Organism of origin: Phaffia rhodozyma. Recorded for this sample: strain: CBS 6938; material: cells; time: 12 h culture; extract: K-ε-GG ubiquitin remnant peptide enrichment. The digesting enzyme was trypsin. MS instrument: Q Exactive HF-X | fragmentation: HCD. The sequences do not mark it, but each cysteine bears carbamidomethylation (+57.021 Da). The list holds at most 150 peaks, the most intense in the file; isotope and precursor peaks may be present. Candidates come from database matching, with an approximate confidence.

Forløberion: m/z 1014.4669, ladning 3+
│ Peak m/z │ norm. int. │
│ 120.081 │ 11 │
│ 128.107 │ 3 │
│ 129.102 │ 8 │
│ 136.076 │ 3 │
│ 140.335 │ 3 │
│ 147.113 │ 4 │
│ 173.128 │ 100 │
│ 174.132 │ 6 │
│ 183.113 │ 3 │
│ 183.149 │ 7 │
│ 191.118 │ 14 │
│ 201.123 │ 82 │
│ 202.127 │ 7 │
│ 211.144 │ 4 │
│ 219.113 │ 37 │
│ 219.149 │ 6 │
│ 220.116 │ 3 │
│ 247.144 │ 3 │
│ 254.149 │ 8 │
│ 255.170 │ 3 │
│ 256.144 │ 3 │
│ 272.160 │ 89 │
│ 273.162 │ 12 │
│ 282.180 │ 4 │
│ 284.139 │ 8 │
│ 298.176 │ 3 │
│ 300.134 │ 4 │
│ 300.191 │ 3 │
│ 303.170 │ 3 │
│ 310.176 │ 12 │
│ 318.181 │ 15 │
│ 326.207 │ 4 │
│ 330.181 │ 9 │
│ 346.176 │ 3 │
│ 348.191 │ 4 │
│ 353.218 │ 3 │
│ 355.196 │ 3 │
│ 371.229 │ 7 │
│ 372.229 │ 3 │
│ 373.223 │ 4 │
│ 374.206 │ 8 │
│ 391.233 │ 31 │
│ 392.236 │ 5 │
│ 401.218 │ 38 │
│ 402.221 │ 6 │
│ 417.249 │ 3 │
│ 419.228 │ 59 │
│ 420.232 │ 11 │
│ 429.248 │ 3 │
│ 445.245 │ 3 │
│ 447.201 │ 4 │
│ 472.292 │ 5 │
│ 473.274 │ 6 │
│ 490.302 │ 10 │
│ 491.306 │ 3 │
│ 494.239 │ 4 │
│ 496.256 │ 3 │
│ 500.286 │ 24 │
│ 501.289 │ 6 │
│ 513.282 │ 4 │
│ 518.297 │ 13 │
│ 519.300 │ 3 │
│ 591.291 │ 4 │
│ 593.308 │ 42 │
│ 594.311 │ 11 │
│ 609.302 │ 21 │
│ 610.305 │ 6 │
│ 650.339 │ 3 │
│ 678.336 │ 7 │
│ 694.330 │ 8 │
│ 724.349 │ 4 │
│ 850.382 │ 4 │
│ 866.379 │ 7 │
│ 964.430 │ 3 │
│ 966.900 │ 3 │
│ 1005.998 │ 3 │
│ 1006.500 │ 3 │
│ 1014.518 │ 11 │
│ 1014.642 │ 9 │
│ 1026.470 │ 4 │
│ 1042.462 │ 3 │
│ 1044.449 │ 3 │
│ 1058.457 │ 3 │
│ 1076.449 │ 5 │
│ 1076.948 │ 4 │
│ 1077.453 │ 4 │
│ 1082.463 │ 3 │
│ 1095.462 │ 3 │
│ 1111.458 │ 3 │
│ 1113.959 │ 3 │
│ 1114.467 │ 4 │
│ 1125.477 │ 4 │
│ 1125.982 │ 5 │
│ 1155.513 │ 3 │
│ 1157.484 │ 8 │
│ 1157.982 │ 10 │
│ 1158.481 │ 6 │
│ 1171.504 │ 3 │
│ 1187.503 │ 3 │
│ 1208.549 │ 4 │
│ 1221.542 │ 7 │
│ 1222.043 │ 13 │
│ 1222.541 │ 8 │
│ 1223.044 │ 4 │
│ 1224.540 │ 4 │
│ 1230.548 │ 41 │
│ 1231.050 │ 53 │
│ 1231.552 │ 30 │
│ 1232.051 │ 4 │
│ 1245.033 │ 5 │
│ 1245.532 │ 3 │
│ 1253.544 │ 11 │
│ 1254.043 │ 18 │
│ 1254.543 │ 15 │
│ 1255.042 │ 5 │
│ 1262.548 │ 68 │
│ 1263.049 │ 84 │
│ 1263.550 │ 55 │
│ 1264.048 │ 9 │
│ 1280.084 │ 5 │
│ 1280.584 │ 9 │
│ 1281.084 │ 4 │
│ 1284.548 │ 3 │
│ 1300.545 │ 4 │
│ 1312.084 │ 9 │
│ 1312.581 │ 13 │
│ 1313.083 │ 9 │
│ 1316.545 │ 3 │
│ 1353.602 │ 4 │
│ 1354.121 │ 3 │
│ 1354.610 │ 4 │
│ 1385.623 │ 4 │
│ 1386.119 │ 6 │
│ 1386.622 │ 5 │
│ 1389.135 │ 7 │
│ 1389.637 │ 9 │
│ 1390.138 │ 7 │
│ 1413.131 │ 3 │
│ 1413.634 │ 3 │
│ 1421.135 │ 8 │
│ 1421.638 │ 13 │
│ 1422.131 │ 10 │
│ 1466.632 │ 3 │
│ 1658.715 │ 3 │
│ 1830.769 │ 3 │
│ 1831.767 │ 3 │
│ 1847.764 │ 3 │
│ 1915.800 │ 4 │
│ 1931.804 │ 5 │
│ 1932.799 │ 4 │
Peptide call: TVAFVPISGW[Oxidation]HGDNM[Oxidation]IEESTNMPWYK 0.50; else TVAFVPISGWHGDNM[Oxidation]IEESTNM[Oxidation]PWYK 0.25; else TVAFVPISGWH[Oxidation]GDNM[Oxidation]IEESTNMPWYK 0.20
Measured neutral mass: 3040.379 Da
Peak annotations for the leading candidate:
- F immonium, 120.081
- y_1-H2O, 129.102
- Y immonium, 136.076
- y_1, 147.113
- a_2, 173.128
- a_2 isotope, 174.132
- b_2-H2O, 183.113
- internal PI-CO, 183.149
- internal AF-CO, 191.118
- b_2, 201.123
- b_2 isotope, 202.127
- internal PI, 211.144
- internal AF, 219.113
- internal FV-CO, 219.149
- internal AF isotope, 220.116
- internal FV, 247.144
- b_3-H2O, 254.149
- internal PW-CO, 256.144
- b_3, 272.160
- b_3 isotope, 273.162
- internal PW, 284.139
- internal PIS, 298.176
- y_2, 310.176
- internal VAF, 318.181
- internal PISG, 355.196
- a_4, 391.233
- a_4 isotope, 392.236
- b_4-H2O, 401.218
- b_4-H2O isotope, 402.221
- internal VAFV, 417.249
- b_4, 419.228
- b_4 isotope, 420.232
- internal PWY, 447.201
- a_5, 490.302
- a_5 isotope, 491.306
- y_3, 496.256
- b_5-H2O, 500.286
- b_5-H2O isotope, 501.289
- b_5, 518.297
- b_5 isotope, 519.300
- y_4, 593.308
- y_4 isotope, 594.311
- internal PISGW[Oxidation]H, 694.330
- y_5, 724.349
- y_8, 1026.470
- y_17-H2O 2+, 1076.449
- y_17-H2O 2+ isotope, 1076.948
- y_17-H2O 2+ 2nd isotope, 1077.453
- y_18 2+, 1113.959
- y_18 2+ isotope, 1114.467
- y_19-CH4SO 2+, 1125.477
- y_19-CH4SO 2+ isotope, 1125.982
- y_9, 1155.513
- y_19 2+, 1157.484
- y_19 2+ isotope, 1157.982
- y_19 2+ 2nd isotope, 1158.481
- y_21-CH4SO 2+, 1230.548
- y_21-CH4SO 2+ isotope, 1231.050
- y_21-CH4SO 2+ 2nd isotope, 1231.552
- y_21-CH4SO 2+ 3rd isotope, 1232.051
- y_21-H2O 2+, 1253.544
- y_21-H2O 2+ isotope, 1254.043
- y_21-H2O 2+ 2nd isotope, 1254.543
- y_21-H2O 2+ 3rd isotope, 1255.042
- y_21 2+, 1262.548
- y_21 2+ isotope, 1263.049
- y_21 2+ 2nd isotope, 1263.550
- y_21 2+ 3rd isotope, 1264.048
- y_22-CH4SO 2+, 1280.084
- y_22-CH4SO 2+ isotope, 1280.584
- y_22-CH4SO 2+ 2nd isotope, 1281.084
- y_10, 1284.548
- y_22 2+, 1312.084
- y_22 2+ isotope, 1312.581
- y_22 2+ 2nd isotope, 1313.083
- y_23 2+, 1385.623
- y_23 2+ isotope, 1386.119
- y_23 2+ 2nd isotope, 1386.622
- y_24-CH4SO 2+, 1389.135
- y_24-CH4SO 2+ isotope, 1389.637
- y_24-CH4SO 2+ 2nd isotope, 1390.138
- y_24 2+, 1421.135
- y_24 2+ isotope, 1421.638
- y_24 2+ 2nd isotope, 1422.131
- y_13, 1658.715
- y_15, 1830.769
- y_15 isotope, 1831.767